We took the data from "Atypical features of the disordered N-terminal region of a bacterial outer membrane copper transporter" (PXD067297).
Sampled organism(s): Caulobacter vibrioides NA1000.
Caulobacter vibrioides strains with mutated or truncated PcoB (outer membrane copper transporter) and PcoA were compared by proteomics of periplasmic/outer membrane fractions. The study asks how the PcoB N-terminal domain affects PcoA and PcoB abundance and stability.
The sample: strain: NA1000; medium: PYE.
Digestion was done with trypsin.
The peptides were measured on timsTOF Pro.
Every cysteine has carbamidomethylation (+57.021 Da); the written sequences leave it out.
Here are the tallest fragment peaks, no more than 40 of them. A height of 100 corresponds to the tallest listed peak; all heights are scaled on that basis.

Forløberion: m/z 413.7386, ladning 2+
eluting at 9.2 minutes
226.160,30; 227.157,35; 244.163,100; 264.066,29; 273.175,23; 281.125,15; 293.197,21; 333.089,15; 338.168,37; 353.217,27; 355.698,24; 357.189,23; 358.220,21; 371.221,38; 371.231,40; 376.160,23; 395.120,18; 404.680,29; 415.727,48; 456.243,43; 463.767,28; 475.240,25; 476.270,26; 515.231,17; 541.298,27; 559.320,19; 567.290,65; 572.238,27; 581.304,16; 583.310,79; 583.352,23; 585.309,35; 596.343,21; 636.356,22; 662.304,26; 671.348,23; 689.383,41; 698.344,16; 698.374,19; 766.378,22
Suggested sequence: KIEPDPK
Probability correct: 0.85
Modified residues: none
Elemental formula: C37H63N9O12
Calculated mass: 825.4596 Da
Share of listed intensity explained: 25%
Cleavages seen: 3 of 6
From protein: Two-component response regulator petR (CCNA_03026, A0A0H3CC56)
Precursor neutral mass: 825.463 Da
Order not fixed by the main ion series: I2-E3, P4-D5, P6-K7
Explained peaks:
m/z 244.163: y2
m/z 456.243: y4
m/z 698.374: y6
m/z 371.231: b3
m/z 583.310: b5
m/z 353.217: b3-18